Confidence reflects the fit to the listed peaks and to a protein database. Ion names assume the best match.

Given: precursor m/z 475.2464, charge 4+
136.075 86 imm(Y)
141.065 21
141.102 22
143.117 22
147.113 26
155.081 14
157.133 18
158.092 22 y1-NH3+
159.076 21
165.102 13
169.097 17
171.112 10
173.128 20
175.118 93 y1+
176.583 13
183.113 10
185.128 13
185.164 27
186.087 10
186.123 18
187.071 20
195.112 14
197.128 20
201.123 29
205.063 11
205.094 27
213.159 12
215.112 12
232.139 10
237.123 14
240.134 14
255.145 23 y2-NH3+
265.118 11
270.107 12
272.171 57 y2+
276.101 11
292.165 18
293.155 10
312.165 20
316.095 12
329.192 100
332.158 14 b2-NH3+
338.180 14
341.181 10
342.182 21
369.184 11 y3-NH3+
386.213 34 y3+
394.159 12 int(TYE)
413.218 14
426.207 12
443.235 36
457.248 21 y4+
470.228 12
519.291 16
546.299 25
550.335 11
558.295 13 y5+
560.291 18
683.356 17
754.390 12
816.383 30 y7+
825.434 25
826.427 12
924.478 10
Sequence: (+57.02)-YKTYEVLKEETANPR - 35%
Measured neutral mass: 1896.956 Da

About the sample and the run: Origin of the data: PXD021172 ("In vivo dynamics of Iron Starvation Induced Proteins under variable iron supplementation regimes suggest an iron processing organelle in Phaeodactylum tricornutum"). This one is from Phaeodactylum tricornutum. The sample: material: cells. Cleaved with trypsin. The peptides were measured on Q Exactive Plus.